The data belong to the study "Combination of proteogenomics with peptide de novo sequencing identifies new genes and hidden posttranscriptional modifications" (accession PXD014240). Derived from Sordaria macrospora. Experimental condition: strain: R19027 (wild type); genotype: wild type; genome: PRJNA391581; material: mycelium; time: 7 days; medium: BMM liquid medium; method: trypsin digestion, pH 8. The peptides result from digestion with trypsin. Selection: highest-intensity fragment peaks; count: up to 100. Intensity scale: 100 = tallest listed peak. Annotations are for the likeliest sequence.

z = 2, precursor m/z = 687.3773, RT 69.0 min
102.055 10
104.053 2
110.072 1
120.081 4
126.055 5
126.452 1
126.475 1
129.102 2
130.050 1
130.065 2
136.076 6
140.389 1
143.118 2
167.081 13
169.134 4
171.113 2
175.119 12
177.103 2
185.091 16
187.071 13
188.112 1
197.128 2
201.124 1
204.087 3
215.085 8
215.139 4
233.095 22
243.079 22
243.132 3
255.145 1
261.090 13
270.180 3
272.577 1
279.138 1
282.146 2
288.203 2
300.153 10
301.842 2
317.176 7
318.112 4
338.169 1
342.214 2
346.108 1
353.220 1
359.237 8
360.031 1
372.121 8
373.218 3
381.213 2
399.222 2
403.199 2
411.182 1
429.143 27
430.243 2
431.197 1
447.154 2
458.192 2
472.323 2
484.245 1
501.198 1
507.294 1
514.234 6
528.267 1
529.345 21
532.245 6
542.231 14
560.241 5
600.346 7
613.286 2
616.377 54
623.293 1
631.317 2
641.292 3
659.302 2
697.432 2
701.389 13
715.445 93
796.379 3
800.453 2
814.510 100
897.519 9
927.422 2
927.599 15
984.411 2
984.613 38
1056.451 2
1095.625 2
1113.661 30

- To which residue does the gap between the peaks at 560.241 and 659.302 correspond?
  The gap equals 99.061 and corresponds to valine (V), which has a residue mass of 99.068.

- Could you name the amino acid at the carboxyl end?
  The residue is arginine (R).

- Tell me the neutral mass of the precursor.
  1372.740 Da, calculated as (m/z − 1.00728) × 2.

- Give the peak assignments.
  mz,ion
175.12,y1 +R
288.20,y2 +L
359.24,y3 +A
472.32,y4 +I
529.35,y5 +G
616.38,y6 +S
715.45,y7 +V
814.51,y8 +V
927.60,y9 +L
984.61,y10 +G
1113.66,y11 +E
261.09,b2 +EM
447.15,b4 +EG
560.24,b5 +L
659.30,b6 +V
342.21,y3-NH3
697.43,y7-H2O
243.08,b2-H2O
372.12,b3-H2O
429.14,b4-H2O
542.23,b5-H2O
641.29,b6-H2O
102.06,a1
233.10,a2
532.25,a5
143.12,int GL-CO
171.11,int GL
187.07,int EG
270.18,int GLV
282.15,int EGL-H2O
300.15,int EGL
318.11,int MEG
399.22,int EGLV
431.20,int MEGL
104.05,imm M

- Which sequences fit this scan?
  EMEGLVVSGIALR
Probability: 99%